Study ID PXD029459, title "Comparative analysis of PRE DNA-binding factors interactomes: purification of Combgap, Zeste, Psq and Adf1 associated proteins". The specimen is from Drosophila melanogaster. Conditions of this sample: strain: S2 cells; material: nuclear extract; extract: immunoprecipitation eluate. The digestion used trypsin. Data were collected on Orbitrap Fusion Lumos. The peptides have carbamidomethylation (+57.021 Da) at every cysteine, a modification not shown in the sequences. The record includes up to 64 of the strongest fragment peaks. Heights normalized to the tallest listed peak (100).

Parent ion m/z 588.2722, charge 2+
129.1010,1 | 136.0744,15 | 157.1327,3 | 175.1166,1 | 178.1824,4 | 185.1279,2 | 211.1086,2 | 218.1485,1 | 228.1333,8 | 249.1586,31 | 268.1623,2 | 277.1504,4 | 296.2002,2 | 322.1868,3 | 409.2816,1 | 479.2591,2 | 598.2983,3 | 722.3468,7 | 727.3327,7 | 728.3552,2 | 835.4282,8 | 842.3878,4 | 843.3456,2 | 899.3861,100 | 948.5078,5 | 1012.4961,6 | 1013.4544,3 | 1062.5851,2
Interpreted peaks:
y1: 175.1166
y2: 322.1868
y4: 598.2983
y5: 727.3327
y7: 899.3861
b2: 277.1504
a2: 249.1586
Y immonium: 136.0744
ID: YIGDEFEFR [firm]
Modifications: none; Calculated monoisotopic mass: 1174.5295 Da; Explained intensity: 72%; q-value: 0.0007; Precursor neutral mass: 1174.530 Da